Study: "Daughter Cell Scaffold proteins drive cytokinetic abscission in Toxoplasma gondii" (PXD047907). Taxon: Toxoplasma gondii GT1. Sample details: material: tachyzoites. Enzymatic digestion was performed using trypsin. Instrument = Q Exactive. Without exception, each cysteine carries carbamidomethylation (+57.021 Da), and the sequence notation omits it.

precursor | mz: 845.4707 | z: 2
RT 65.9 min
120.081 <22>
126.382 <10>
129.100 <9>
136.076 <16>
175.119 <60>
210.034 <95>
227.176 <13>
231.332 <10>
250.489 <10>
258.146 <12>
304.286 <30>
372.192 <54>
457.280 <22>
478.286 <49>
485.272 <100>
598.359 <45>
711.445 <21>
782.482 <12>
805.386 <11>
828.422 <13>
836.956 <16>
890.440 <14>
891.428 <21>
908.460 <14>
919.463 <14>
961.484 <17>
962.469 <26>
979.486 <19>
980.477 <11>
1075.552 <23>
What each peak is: 175.119 is y1 +R, 478.286 is y3 +FR, 908.460 is y7, 979.486 is y8 +A, 372.192 is b3 +(-17.03)-QFL, 485.272 is b4 +L, 598.359 is b5 +L, 711.445 is b6 +L, 782.482 is b7 +A, 890.440 is y7-18, 891.428 is y7-17, 961.484 is y8-18, 962.469 is y8-17, 1075.552 is y9-17, 457.280 is a4, 836.956 is prec-17^2, 227.176 is int(LL), 258.146 is int(ASV), 120.081 is imm F
First choice: (-17.03)-QFLLLLASVEDFRR
Conf.: 0.99
Competing matches: none
Calculated mass: 1688.9250 Da; Explained intensity: 71%; Cleavages seen: 7 of 13; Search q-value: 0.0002; Observed mass: 1688.927 Da